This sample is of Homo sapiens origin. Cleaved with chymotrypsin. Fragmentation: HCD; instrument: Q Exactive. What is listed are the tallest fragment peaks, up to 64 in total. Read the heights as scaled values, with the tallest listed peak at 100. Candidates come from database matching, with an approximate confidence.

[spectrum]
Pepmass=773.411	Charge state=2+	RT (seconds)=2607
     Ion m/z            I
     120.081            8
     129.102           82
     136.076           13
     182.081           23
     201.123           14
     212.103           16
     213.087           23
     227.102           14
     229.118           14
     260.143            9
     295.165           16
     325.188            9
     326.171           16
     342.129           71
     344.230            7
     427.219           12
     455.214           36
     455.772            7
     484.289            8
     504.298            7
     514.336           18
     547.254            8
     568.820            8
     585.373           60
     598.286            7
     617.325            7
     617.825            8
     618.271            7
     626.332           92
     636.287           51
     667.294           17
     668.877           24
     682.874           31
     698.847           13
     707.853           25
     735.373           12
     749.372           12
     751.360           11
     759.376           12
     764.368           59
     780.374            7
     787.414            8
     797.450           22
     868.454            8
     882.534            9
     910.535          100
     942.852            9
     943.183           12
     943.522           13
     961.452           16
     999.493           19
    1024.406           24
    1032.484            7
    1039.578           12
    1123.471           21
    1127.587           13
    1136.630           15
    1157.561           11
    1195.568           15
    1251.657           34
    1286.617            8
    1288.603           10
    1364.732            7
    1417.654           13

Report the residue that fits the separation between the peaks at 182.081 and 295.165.
A residue mass of 113.084, that of leucine or isoleucine (L/I), matches the observed gap of 113.084.

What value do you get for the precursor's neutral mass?
Neutral mass = 2 × (m/z − 1.00728) = 1544.807 Da.

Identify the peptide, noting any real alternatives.
1. KSKGLAPDLPEDLY (99%)

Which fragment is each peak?
y1 (182.08), y2 (295.17), y5 (636.29), y6 (749.37), y8 (961.45), y9 (1032.48), b3 (344.23), b5 (514.34), b6 (585.37), b8 (797.45), b9 (910.54), b9++ (455.77), b10++ (504.30), b11 (1136.63), b11++ (568.82), b12 (1251.66), b12++ (626.33), b13 (1364.73), b13++ (682.87), y5-H2O (618.27), b12-H2O++ (617.33), b12-NH3++ (617.83), a9 (882.53), internal-DL-CO (201.12), internal-PD (213.09), internal-PE (227.10), internal-DL (229.12), internal-PDL (326.17), internal-PED (342.13), internal-DLPE (455.21), internal-PDLPED (667.29), Imm-Y (136.08)

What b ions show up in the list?
b3, b5, b6, b8, b9, b10, b11, b12 and b13.

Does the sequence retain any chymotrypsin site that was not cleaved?
2, after L5 and L13.

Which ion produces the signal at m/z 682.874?
The peak at m/z 682.874 is b13++: the first 13 residues (KSKGLAPDLPEDL), charge 2+.

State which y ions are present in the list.
y1, y2, y5, y6, y8 and y9.